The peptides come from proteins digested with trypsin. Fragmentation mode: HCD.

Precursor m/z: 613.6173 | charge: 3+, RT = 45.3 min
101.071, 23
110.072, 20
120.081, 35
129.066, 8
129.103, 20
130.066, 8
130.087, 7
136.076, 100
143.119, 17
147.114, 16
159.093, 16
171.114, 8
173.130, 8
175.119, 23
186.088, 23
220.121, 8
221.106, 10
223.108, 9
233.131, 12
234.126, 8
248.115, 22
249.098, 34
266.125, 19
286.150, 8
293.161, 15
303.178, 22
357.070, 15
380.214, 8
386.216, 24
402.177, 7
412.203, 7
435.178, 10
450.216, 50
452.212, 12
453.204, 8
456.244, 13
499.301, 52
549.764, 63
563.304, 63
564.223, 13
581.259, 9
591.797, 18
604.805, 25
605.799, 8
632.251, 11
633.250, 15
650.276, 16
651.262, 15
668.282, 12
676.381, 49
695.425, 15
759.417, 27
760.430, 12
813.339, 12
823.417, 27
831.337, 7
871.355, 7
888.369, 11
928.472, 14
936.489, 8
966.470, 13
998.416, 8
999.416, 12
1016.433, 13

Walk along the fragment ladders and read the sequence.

The precursor is at m/z 613.6173, its charge is 3+, and its neutral mass is 1837.830 Da.

The y ions, taken from the C-terminus, build up from water plus a proton (19.018):
y1 175.119: +156.101 = R
y2 303.178: +128.059 = Q
y3 450.216: +147.038 = M(+15.99)
y4 563.304: +113.088 = L/I
y5 676.381: +113.077 = L/I
y6 823.417: +147.036 = M(+15.99)
Step from the final y ion to the whole peptide (MH+): 1015.42 = an unread stretch

b ions in order from the N-terminus, measured from a proton (1.007):
b2 266.125: +265.118 = a gap, perhaps H + Q
b3 452.212: +186.087 = W
b5 668.282: +216.070 = a gap, perhaps D + T, or E + S
b6 831.337: +163.055 = Y
b7 888.369: +57.032 = G
b8 1016.433: +128.064 = Q

Sequence with mass gaps: [265.118 Da]W[216.070 Da]YGQM(ox)LLM(ox)QR. Leu and Ile weigh the same, so both are written L.

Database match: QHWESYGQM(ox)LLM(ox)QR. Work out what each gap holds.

265.118 Da is QH, whose residues add up to 265.117.
216.070 Da is ES, whose residues add up to 216.075.
The whole peptide comes to 1837.824 Da, against 1837.830 measured.

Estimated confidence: 0.99
What each peak is:
m/z 101.071: a(1)+
m/z 110.072: immonium H
m/z 136.076: immonium Y
m/z 159.093: immonium W
m/z 175.119: y(1)+
m/z 186.088: internal-GQ
m/z 248.115: b(2)-H2O+
m/z 249.098: b(2)-NH3+
m/z 266.125: b(2)+
m/z 286.150: y(2)-NH3+
m/z 303.178: y(2)+
m/z 386.216: y(3)-CH4SO+
m/z 435.178: b(3)-NH3+
m/z 450.216: y(3)+
m/z 452.212: b(3)+
m/z 499.301: y(4)-CH4SO+
m/z 563.304: y(4)+
m/z 564.223: b(4)-NH3+
m/z 650.276: b(5)-H2O+
m/z 651.262: b(5)-NH3+
m/z 668.282: b(5)+
m/z 676.381: y(5)+
m/z 759.417: y(6)-CH4SO+
m/z 813.339: b(6)-H2O+
m/z 823.417: y(6)+
m/z 831.337: b(6)+
m/z 888.369: b(7)+
m/z 998.416: b(8)-H2O+
m/z 1016.433: b(8)+